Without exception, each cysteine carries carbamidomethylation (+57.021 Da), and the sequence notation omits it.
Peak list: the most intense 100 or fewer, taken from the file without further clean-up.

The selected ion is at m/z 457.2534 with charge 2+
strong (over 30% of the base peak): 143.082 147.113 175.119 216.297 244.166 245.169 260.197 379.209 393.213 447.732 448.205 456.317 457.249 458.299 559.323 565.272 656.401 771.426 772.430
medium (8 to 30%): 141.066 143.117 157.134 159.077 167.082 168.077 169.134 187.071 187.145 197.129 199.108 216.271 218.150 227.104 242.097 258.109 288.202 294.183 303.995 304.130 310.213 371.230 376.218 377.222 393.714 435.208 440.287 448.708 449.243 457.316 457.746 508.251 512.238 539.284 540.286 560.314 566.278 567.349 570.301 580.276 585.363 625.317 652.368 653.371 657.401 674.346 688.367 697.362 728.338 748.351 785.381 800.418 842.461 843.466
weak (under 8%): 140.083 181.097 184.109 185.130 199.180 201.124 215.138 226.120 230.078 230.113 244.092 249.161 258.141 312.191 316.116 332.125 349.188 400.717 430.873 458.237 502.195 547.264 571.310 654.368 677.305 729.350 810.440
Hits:
1) AADAEPVLK, probability 0.99
Mods: none
Chemical formula: C40H68N10O14
Monoisotopic mass: 912.4916 Da
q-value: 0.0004
Protein's organism: Bos taurus
Order not shown by the fragments: E5-V7
Matched peaks:
143.08: b2
147.11: y1
230.11: a3
258.11: b3
260.20: y2
310.21: internal PVL
316.12: internal DAE
567.35: y5-H2O
585.36: y5
656.40: y6
657.40: y6 iso1
771.43: y7
772.43: y7 iso1
842.46: y8
843.47: y8 iso1
Apparently also in the isolation window: QGYGEGFR, charge 2, m/z 457.21; its peaks: y1 175.12, y3 379.21, y4 508.25, y5 565.27, y6 728.34

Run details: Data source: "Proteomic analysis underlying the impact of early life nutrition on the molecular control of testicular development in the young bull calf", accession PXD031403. The sample was sourced from Bos taurus. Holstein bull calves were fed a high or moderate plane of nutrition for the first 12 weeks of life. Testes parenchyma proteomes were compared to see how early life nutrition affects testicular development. Experimental condition: material: testes parenchyma. Enzyme: trypsin. Run on Q Exactive, fragmented with HCD.